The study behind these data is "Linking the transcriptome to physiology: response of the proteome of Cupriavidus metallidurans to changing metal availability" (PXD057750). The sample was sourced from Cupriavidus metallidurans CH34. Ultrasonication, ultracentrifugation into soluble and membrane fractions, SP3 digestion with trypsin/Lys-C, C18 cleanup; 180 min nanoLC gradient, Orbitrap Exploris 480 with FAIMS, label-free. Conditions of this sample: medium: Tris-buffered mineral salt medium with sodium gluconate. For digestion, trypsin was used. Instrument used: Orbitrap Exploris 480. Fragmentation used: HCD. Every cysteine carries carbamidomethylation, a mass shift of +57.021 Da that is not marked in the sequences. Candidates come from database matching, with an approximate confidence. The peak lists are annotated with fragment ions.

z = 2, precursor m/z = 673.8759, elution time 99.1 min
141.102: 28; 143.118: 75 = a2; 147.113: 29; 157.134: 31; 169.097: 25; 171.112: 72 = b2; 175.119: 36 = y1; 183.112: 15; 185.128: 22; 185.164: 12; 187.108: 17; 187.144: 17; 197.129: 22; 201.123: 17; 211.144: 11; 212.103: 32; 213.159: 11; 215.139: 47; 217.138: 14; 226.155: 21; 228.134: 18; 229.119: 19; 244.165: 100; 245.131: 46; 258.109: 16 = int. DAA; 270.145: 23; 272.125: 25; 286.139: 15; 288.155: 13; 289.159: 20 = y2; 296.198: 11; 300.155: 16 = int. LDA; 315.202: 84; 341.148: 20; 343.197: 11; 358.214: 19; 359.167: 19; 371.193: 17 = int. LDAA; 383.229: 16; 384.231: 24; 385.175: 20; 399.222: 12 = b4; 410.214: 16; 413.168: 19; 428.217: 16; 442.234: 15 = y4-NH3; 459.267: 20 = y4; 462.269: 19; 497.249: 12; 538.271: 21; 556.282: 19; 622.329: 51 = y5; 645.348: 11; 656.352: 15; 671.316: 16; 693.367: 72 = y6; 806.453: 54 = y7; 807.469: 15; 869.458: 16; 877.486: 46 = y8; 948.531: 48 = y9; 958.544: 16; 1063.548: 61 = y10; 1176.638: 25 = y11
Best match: AVLDAALAYGLNR
Assignment confidence: 99%
Lower-ranked matches: none found
Mods: none | Formula: C60H99N17O18 | Calculated monoisotopic mass: 1345.7354 Da | Error: +1.4 ppm | Intensity explained: 38% | Cleavages seen: 10 of 12 | Species: Cupriavidus metallidurans | Observed mass: 1345.737 Da | Order not shown by the fragments: A1-V2, G10-L11